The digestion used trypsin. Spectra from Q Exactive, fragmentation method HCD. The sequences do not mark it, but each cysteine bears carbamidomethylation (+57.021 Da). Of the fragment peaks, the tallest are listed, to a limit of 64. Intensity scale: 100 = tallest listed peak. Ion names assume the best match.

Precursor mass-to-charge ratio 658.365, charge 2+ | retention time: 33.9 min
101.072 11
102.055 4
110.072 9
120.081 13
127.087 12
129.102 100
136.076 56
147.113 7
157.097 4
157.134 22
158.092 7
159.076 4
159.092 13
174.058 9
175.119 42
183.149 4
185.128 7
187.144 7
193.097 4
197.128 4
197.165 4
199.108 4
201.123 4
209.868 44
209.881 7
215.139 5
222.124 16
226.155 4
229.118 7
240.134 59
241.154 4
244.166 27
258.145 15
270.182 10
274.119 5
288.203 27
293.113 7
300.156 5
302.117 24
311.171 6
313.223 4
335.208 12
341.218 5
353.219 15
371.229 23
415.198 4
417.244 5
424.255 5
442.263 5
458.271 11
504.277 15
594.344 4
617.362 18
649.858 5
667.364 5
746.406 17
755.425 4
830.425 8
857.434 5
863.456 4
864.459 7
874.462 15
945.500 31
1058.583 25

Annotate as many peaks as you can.
y1 = 175.119, y2 = 288.203, y3 = 417.244, y4 = 504.277, y5 = 617.362, y6 = 746.406, y7 = 874.462, y8 = 945.500, y9 = 1058.583, b2 = 258.145, b3 = 371.229, b4 = 442.263, y1-NH3 = 158.092, y7-NH3 = 857.434, b2-H2O = 240.134, b3-H2O = 353.219, b4-H2O = 424.255, a1 = 102.055, p-NH3++ = 649.858, int(KLA) = 313.223, Q immonium = 101.072

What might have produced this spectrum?
EKLAQEISELR
Conf.: confident, 99%
Runners-up: none in contention

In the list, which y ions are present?
y1, y2, y3, y4, y5, y6, y7, y8 and y9.

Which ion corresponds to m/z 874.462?
At m/z 874.462 the ion is y7, which denotes the last 7 residues (QEISELR), charge 1+.

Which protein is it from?
Troponin T, skeletal muscle (A0A1I8IF94), residues 747 to 757 (not unique: other genes encoding it, 4).